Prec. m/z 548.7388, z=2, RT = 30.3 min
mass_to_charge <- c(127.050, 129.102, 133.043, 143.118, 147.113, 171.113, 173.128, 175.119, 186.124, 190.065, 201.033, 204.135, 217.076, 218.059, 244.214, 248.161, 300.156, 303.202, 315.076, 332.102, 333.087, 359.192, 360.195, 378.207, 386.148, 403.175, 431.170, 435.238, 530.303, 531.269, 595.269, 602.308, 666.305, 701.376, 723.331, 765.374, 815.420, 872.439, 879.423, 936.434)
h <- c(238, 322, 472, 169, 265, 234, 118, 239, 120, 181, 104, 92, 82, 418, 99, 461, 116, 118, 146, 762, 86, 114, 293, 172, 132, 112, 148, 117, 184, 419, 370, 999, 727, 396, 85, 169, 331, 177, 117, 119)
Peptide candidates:
* C(+57.02)GNVAC(+57.02)IM(+15.99)R	confident
Chemical formula: C41H73N15O14S3
Error: +0.6 ppm
Share of listed intensity explained: 64%
Bond coverage: 7 of 8
From protein: Serine/threonine-protein phosphatase (EHI_147500, C4M6M6)
Observed mass: 1095.463 Da
Peaks accounted for: {"133.043": "a1", "175.119": "y1", "190.065": "a2", "218.059": "b2", "315.076": "b3-NH3", "332.102": "b3", "403.175": "a4", "431.170": "b4", "435.238": "y3", "531.269": "y4-CH4SO", "595.269": "y4", "602.308": "y5-CH4SO", "666.305": "y5", "701.376": "y6-CH4SO", "765.374": "y6", "815.420": "y7-CH4SO", "872.439": "y8-CH4SO", "879.423": "y7", "936.434": "y8"}

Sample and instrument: The analysed material came from Entamoeba histolytica HM-1:IMSS. Peptides were produced with trypsin as the protease. These spectra were measured on Orbitrap Fusion Lumos.